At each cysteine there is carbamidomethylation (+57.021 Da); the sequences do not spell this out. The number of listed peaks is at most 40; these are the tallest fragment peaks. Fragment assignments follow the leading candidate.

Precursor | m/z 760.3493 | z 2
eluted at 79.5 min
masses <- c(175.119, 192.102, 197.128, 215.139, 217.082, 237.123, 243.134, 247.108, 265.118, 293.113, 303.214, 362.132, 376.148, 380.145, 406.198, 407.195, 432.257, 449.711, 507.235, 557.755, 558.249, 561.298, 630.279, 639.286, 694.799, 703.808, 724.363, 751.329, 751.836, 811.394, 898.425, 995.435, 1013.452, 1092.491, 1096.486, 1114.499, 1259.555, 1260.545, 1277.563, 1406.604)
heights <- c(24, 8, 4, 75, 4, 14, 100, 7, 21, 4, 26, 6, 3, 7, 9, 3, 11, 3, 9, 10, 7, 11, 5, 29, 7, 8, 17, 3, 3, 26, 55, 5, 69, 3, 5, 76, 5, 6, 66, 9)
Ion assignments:
* 175.119 = y1
* 303.214 = y2
* 432.257 = y3
* 561.298 = y4
* 724.363 = y5
* 811.394 = y6
* 898.425 = y7
* 1013.452 = y8
* 1114.499 = y9
* 557.755 = y9^2+
* 1277.563 = y10
* 639.286 = y10^2+
* 1406.604 = y11
* 703.808 = y11^2+
* 243.134 = b2
* 406.198 = b3
* 995.435 = y8-18
* 1096.486 = y9-18
* 1259.555 = y10-18
* 1260.545 = y10-17
* 630.279 = y10-18^2+
* 694.799 = y11-18^2+
* 215.139 = a2
* 751.836 = precursor-17^2+
* 217.082 = internal TD
* 237.123 = internal YT-28
* 247.108 = internal YT-18
* 265.118 = internal YT
* 293.113 = internal EY
* 362.132 = internal YTD-18
* 380.145 = internal YTD
Putative IDs: {"LEYTDSSYEEKR": "high"}
Modifications: none
Elemental formula: C65H98N16O26
Theoretical neutral mass: 1518.6838 Da
Precursor mass error: +0.2 ppm
Share of listed intensity explained: 94%
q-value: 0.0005
Neutral mass: 1518.684 Da
Order taken from the database: none

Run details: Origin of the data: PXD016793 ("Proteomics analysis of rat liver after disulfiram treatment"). Organism of origin: Rattus norvegicus. Experimental condition: strain: Sprague-Dawley; material: liver; treatment: disulfiram; dose: 100 mg/kg body weight; medium: standard diet; time: 12 weeks. Proteins were subjected to digestion with trypsin. MS2 spectra: HCD, acquired on Q Exactive.